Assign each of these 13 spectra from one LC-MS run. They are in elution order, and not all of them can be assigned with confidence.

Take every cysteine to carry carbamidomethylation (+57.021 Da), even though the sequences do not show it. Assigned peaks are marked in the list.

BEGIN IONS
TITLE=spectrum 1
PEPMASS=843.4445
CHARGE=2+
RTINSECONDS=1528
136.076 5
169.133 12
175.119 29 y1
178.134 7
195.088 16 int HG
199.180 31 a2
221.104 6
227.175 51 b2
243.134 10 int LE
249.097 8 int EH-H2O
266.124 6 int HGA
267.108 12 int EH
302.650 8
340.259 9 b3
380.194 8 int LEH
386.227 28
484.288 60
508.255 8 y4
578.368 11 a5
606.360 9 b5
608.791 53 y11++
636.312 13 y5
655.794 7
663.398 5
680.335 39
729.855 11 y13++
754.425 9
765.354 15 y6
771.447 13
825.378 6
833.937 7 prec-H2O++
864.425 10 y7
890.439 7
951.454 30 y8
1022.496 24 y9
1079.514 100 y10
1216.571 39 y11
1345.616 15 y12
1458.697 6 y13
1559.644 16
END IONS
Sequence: LLLEHGASVEQTTMR isolated at M+1 (fairly confident, 90%)
Modifications: none; Calculated mass: 1683.8614 Da; Matched intensity: 70%; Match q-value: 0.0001; Taxon: Echinococcus multilocularis

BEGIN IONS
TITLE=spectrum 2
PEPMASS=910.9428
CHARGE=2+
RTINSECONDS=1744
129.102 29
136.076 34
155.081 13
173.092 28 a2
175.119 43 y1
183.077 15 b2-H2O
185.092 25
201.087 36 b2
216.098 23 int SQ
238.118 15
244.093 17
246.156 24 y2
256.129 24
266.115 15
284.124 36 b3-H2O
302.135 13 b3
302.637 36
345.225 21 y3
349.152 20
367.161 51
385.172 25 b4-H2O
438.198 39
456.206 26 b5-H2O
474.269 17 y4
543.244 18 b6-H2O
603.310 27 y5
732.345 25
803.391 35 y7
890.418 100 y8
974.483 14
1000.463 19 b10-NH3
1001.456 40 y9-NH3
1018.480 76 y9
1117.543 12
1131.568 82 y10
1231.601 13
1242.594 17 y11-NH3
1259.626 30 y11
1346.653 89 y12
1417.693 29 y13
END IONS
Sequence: EATTASQLQSAEEEVAR isolated at M+1 (confident, 99%)
Modifications: none; Calculated mass: 1818.8595 Da; Matched intensity: 69%; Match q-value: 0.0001; Taxon: Echinococcus multilocularis

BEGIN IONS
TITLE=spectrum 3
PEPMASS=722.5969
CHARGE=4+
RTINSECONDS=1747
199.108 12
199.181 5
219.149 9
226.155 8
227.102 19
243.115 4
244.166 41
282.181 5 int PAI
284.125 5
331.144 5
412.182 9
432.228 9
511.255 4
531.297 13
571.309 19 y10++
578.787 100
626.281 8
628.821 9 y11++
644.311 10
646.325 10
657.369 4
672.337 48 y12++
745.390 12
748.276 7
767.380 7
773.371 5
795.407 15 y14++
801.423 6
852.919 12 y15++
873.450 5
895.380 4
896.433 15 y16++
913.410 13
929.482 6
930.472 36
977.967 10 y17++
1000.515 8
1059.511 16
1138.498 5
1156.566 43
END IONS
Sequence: SAPAISSSTEYSDFVSDSTTSTHRPVR isolated at M+2 (fairly confident, 90%)
Modifications: none; Calculated mass: 2884.3475 Da; Matched intensity: 23%; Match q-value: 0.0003; Taxon: Echinococcus multilocularis

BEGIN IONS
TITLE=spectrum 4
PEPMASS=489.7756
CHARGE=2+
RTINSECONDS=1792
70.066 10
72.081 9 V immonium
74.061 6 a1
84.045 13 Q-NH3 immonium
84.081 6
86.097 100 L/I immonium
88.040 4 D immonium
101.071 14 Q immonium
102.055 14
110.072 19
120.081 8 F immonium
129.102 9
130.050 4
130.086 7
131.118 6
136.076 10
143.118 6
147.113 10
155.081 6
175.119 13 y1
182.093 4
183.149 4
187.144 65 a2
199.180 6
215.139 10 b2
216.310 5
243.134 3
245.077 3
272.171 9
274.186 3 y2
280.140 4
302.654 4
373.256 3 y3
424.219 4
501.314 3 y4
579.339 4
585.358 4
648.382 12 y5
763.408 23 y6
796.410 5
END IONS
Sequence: TLDFQVVR isolated at M+1 (confident, 99%)
Modifications: none; Calculated mass: 976.5342 Da; Matched intensity: 63%; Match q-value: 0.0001; Taxon: Echinococcus multilocularis

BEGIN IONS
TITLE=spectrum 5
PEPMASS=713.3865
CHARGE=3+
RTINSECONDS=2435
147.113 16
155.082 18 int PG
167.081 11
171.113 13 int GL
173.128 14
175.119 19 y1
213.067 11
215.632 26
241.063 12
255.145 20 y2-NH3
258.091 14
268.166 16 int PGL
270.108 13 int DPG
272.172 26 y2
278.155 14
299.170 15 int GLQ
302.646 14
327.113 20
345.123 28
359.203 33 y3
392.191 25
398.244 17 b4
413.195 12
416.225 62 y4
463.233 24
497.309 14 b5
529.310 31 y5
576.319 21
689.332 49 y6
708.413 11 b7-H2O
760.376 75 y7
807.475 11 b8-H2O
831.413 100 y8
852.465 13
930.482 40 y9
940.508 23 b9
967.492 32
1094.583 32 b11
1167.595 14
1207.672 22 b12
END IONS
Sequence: VGLQVQTVDPGLVAACLGSPR isolated at M+1 (confident, 99%)
Modifications: only the fixed ones; Calculated mass: 2136.1361 Da; Matched intensity: 67%; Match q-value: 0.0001; Taxon: Echinococcus multilocularis

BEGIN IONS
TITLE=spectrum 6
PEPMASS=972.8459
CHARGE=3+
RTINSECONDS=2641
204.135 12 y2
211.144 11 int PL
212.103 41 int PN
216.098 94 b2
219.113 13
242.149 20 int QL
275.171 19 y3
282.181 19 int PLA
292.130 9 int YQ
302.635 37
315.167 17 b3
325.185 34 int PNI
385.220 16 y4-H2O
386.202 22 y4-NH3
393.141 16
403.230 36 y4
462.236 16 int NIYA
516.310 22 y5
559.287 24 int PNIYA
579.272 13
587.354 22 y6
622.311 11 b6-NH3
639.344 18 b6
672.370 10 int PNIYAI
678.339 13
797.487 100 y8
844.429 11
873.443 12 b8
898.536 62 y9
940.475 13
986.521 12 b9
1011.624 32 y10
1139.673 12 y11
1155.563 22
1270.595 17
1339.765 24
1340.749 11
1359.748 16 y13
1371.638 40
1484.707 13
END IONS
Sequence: TNVPNIYAIGDVNNAGYQLTPLAIQAGK isolated at M+1 (fairly confident, 85%); TNVPNIYAIGDVN[Deamidated]NAGYQLTPLAIQAGK (doubtful, 5%); TNVPNIYAIGDVNN[Deamidated]AGYQLTPLAIQAGK (doubtful, 5%)
Modifications: none; Calculated mass: 2914.5189 Da; Matched intensity: 75%; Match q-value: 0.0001; Taxon: Echinococcus multilocularis

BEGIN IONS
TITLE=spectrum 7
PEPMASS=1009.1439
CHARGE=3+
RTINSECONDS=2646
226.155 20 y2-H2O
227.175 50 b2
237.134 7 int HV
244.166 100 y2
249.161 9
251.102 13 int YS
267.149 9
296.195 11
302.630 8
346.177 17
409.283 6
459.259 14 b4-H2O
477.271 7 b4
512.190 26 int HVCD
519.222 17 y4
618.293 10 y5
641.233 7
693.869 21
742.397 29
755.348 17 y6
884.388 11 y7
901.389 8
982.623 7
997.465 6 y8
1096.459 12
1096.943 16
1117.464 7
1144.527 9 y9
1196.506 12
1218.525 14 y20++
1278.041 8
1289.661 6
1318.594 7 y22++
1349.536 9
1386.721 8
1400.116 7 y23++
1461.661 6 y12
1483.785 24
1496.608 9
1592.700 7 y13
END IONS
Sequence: LLYSLGNICN[Deamidated]HFMTTDFLEHVCDPK (tentative, 40%); LLYSLGN[Deamidated]ICNHFMTTDFLEHVCDPK (doubtful, 35%); LLYSLGNICNHFMTTDFLEHVCDPK isolated at M+1 (doubtful, 15%)
Taxon: Echinococcus multilocularis

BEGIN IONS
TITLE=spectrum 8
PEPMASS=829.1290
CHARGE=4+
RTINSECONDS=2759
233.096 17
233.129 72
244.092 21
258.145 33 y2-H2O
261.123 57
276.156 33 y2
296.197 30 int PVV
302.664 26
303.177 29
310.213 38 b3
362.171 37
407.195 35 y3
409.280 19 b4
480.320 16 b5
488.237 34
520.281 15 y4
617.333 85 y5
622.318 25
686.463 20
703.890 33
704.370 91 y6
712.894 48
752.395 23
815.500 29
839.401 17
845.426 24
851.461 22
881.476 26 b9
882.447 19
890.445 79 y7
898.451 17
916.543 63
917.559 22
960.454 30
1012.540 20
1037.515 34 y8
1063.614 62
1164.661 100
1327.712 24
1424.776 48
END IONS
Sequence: LPVVAGTNEMIFMHSDECNEFWSPLMEK isolated at M+2 (fairly confident, 85%); something else (doubtful, 15%)
Modifications: only the fixed ones; Calculated mass: 3310.4807 Da; Matched intensity: 36%; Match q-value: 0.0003; Taxon: Echinococcus multilocularis

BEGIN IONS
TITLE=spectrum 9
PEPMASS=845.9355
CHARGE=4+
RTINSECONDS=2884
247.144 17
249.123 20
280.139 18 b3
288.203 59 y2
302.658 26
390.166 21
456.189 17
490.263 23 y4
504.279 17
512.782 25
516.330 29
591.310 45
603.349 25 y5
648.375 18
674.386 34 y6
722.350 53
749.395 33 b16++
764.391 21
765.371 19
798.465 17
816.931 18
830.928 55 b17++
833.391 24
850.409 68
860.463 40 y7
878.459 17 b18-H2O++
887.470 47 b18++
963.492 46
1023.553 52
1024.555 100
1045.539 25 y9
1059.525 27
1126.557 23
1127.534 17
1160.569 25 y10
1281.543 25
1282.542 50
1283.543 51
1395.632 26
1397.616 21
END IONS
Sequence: AHAGPVTGLSLHAIGDYLLSSSADGQWALSDLR isolated at M+2 (fairly confident, 90%)
Modifications: none; Calculated mass: 3377.7004 Da; Matched intensity: 31%; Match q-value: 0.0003; Taxon: Echinococcus multilocularis

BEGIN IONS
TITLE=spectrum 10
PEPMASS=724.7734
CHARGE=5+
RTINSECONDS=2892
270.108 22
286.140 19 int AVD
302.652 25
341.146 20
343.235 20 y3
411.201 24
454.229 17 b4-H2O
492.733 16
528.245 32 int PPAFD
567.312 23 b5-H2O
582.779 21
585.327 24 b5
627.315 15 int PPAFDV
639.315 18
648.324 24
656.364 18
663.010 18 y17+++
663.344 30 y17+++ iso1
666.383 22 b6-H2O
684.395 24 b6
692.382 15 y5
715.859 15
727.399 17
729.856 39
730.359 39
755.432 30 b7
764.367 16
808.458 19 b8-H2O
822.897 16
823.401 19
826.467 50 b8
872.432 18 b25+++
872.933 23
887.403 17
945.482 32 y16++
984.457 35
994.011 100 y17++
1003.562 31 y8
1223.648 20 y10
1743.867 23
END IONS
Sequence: EKDVIVAAVDATANSFPPAFDVHGYPTIYWVPK isolated at M+2 (fairly confident, 85%); something else (doubtful, 15%)
Modifications: none; Calculated mass: 3616.8242 Da; Matched intensity: 56%; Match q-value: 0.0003; Taxon: Echinococcus multilocularis

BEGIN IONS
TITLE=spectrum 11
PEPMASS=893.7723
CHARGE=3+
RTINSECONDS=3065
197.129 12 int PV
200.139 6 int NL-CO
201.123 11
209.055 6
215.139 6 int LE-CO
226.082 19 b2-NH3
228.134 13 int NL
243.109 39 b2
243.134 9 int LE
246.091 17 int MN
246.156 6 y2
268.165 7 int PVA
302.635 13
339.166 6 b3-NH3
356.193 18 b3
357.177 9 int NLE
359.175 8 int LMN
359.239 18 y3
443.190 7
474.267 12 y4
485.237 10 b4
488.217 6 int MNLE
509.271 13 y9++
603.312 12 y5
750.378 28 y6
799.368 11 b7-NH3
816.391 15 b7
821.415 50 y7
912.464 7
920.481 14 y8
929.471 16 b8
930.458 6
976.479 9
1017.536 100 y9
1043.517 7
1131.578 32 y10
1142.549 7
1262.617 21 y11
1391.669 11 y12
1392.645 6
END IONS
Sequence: NQLESMLLMNLEMNPVAFEDIAR isolated at M+1 (confident, 98%)
Modifications: none; Calculated mass: 2677.2914 Da; Matched intensity: 87%; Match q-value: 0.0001; Taxon: Echinococcus multilocularis

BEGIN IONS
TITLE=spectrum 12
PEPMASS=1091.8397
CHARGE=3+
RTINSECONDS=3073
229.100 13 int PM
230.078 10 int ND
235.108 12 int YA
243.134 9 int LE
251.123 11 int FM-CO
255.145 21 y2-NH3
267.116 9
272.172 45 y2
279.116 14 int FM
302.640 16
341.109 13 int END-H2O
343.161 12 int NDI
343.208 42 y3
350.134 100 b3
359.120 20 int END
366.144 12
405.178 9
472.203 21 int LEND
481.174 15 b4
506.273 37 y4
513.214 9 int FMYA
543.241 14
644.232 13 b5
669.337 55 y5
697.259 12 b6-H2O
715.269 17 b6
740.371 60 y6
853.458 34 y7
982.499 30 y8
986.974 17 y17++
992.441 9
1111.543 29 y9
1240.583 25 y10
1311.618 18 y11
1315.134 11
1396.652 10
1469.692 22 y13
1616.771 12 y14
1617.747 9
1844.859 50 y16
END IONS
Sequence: SDFMYALENDIKPMFGTAEEELAYYAPR isolated at M+2 (tentative, 55%); SDFMYALEN[Deamidated]DIKPMFGTAEEELAYYAPR isolated at M+1 (tentative, 40%)
Taxon: Echinococcus multilocularis

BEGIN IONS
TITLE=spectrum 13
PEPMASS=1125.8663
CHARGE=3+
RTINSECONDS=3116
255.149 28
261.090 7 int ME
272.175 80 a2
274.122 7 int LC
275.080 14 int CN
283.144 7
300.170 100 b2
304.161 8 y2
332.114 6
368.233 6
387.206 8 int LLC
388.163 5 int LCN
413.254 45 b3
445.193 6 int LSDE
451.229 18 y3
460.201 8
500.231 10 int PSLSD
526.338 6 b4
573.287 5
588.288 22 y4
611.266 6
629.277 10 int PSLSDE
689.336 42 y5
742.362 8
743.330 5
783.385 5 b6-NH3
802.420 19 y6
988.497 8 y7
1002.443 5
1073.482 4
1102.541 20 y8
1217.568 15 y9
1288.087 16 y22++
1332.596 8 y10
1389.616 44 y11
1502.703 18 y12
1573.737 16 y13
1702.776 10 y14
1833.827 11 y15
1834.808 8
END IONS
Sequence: WLLLCNPSLSDEIMEALGDDNWITHFER isolated at M+1 (confident, 98%)
Modifications: only the fixed ones; Calculated mass: 3373.5747 Da; Matched intensity: 86%; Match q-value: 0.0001; Taxon: Echinococcus multilocularis

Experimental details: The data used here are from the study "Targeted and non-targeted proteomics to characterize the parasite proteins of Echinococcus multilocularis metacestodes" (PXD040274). The sample originates from Echinococcus multilocularis. The sample: material: metacestode vesicle tissue; method: nanoLC C18, Q Exactive, data-dependent label-free. Digested with trypsin. MS/MS fragmentation: HCD.